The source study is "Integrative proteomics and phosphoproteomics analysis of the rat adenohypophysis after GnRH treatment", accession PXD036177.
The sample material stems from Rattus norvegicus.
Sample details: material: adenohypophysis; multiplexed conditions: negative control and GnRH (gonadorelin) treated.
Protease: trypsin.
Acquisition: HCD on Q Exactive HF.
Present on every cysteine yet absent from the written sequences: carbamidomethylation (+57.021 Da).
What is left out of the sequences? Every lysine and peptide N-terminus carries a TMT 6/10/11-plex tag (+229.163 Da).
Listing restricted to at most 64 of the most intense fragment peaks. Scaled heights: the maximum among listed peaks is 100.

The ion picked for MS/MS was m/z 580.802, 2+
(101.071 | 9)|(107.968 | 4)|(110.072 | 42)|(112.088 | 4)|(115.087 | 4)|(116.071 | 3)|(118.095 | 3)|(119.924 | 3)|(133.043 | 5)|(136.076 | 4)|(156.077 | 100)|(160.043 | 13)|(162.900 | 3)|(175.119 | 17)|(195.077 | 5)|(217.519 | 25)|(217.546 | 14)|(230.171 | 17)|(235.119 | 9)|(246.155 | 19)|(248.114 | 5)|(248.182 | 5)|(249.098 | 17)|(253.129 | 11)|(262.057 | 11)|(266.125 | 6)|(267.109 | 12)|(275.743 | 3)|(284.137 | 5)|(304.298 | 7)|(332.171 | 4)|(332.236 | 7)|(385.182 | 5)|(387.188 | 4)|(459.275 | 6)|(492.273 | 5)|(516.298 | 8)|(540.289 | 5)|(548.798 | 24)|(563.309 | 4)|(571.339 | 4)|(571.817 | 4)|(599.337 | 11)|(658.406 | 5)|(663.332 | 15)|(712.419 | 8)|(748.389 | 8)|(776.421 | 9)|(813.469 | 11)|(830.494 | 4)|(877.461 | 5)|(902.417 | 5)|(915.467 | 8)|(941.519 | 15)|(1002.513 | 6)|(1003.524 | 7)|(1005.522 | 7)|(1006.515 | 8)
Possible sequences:
1. TGAGM[Oxidation]ITQH (secure)
Calculated monoisotopic mass: 1159.5858 Da; Share of listed intensity explained: 53%; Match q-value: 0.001; Neutral mass: 1159.589 Da; Peptide ends: one end was not made by the enzyme; Order not fixed by the main ion series: T1-G2
Identified fragments:
101.071 Q immonium
110.072 H immonium
156.077 y1
230.171 intact tag
266.125 y2-H2O
267.109 y2-NH3
284.137 y2
385.182 y3
387.188 y7^2
459.275 b3
516.298 b4
548.798 precursor-CH4SO^2
599.337 b5-CH4SO
663.332 b5
712.419 b6-CH4SO
776.421 b6
813.469 b7-CH4SO
877.461 b7
941.519 b8-CH4SO
1005.522 b8